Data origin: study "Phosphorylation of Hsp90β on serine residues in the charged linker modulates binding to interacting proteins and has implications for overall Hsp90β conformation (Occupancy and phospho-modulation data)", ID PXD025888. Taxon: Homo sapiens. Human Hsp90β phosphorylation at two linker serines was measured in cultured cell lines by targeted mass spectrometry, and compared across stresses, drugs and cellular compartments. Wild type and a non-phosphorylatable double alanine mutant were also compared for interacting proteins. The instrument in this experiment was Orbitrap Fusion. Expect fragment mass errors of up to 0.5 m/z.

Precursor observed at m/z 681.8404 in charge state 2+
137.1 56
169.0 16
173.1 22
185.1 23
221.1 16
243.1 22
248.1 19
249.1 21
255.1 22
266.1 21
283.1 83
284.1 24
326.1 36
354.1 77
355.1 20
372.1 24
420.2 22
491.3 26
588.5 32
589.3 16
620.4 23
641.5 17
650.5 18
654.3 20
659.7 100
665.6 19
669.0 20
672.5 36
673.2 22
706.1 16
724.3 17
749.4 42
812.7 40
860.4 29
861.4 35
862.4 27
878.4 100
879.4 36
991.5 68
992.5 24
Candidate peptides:
* EGGGAIEEEAK[+8.0142]EK[+8.0142] (99%)
Monoisotopic mass: 1361.6645 Da
Matched intensity: 56%
Protein: SWI/SNF complex subunit SMARCC2 (SMARCC2, Q8TAQ2)
Residues: 777-789
Protein's organism: Homo sapiens
Residues the ladder does not order: E1-A5, K11-K13
Ions assigned: 137.1 is y1-18, 169.0 is b2-18, 266.1 is y2-18, 283.1 is b4-18, 354.1 is b5-18, 355.1 is b5-18 13C, 372.1 is b5, 420.2 is y3, 491.3 is y4, 620.4 is y5, 672.5 is precursor-18^2, 749.4 is y6, 860.4 is y7-18, 861.4 is y7-17, 878.4 is y7, 879.4 is y7 13C, 991.5 is y8, 992.5 is y8 13C